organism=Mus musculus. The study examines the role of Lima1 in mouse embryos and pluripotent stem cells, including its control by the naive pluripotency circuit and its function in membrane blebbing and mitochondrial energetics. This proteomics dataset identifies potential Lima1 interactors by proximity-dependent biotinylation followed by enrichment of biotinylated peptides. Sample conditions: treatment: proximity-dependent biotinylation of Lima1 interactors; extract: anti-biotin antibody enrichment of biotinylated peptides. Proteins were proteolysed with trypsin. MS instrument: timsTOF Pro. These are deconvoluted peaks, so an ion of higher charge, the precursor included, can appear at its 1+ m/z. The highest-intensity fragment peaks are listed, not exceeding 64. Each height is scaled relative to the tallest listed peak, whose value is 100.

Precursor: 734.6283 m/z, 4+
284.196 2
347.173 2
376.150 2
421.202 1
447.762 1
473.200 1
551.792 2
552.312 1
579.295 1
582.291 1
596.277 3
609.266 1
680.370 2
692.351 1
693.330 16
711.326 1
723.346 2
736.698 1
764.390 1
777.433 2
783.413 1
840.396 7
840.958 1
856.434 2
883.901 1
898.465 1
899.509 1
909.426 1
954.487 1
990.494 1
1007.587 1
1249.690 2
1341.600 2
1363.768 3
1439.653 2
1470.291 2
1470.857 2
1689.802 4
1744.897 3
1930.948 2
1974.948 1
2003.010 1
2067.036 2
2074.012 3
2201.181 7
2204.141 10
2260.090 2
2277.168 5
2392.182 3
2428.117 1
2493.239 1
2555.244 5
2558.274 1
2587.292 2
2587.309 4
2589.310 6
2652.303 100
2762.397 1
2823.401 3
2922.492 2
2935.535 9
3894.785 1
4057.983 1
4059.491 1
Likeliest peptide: LGIPYDPIHWSTDQVLHWVVWVM[Oxidation]K (fairly confident)
Modified residues: oxidation on M23 | Elemental formula: C141H203N33O34S | Monoisotopic mass: 2934.4891 Da | Mass error: -1.7 ppm | Bond coverage: 7 of 23 | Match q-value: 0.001 | Source protein: GA-binding protein alpha chain (Gabpa, Q00422) | Position in protein: 180-203 | Observed mass: 2934.484 Da
Annotated peaks: {"579.295": "y4+", "777.433": "y6+", "2067.036": "y16+", "2277.168": "y18+", "2392.182": "y19+", "2555.244": "y20+", "2652.303": "y21+", "284.196": "b3+", "899.509": "y7-CH4SO+", "376.150": "internal-PYD", "473.200": "internal-PYDP", "723.346": "internal-PYDPIH"}